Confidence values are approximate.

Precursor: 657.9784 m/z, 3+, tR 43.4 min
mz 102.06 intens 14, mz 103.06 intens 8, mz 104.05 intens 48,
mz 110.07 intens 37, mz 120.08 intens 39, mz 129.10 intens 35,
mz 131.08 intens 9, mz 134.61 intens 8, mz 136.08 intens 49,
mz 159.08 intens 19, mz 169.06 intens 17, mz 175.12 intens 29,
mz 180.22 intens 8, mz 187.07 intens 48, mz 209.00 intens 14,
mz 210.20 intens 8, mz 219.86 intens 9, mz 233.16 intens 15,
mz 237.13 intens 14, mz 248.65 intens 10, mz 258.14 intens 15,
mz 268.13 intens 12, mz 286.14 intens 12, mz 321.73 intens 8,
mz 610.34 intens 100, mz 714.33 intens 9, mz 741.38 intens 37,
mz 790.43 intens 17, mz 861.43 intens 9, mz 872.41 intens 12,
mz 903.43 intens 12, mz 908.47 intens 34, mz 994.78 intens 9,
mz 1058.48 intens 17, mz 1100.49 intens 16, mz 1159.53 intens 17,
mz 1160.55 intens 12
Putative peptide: [+42.0106]-SGVYQHVTGEMMGGHAIR - very likely
Chemical formula: C83H130N26O26S2 | Theoretical neutral mass: 1970.9091 Da | Mass error: +2.2 ppm | Explained intensity: 68% | Backbone bonds with an ion: 10 of 17 | Protein match: Cathepsin B (CTSB, P07858)
Peaks accounted for: 610.34 (y6), 136.08 (imm Y), 187.07 (b2), 104.05 (imm M), 110.07 (imm H), 741.38 (y7), 175.12 (y1), 159.08 (a2), 169.06 (b2-H2O), 1159.53 (y11), 1058.48 (y10), 1100.49 (b10), 258.14 (a3), 237.13 (int(HV)), 102.06 (a1), 286.14 (b3), 872.41 (y8), 268.13 (b3-H2O), 248.65 (y4(2+)), 714.33 (b6)

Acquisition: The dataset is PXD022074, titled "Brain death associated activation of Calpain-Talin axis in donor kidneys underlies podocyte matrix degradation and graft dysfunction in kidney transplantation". Material from Homo sapiens was analysed. Experimental condition: run type: fraction series; material: kidney cortex biopsy, pooled; fraction: gel slice 18. The digest was prepared with trypsin. Instrument | Q Exactive HF.